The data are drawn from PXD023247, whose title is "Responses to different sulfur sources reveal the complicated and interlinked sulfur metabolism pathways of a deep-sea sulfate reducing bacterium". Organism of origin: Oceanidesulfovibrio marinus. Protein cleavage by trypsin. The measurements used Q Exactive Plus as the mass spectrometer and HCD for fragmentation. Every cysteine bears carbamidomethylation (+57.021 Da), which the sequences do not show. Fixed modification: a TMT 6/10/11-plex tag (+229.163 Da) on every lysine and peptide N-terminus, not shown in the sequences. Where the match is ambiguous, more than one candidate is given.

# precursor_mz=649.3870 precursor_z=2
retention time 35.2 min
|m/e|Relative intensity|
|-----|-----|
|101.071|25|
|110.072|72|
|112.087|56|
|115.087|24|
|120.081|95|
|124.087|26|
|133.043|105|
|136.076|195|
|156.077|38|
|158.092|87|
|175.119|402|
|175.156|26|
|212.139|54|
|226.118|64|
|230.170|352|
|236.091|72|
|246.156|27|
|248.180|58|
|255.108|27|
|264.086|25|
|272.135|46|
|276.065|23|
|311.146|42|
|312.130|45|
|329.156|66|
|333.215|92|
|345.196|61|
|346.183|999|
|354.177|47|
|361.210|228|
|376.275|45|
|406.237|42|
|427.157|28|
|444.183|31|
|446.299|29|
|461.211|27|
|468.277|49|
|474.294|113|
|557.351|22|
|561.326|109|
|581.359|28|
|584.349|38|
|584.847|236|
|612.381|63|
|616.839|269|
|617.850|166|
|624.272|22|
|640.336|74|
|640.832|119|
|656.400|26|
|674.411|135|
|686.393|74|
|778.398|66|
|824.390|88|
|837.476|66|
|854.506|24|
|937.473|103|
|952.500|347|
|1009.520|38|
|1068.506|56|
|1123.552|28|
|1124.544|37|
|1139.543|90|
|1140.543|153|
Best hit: DVLEPIVQR
Confidence in the match: good
Mods: only the fixed ones; Elemental formula: C55[13C]4H101N14[15N]O17; Theoretical neutral mass: 1296.7604 Da; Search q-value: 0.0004; Measured neutral mass: 1296.759 Da
Peak assignments:
  101.071 immonium Q
  112.087 immonium R-17
  158.092 y1-17
  175.119 y1
  230.170 tag ion
  345.196 b1
  557.351 b3
  612.381 y5
  686.393 b4
  837.476 y7-17
  854.506 y7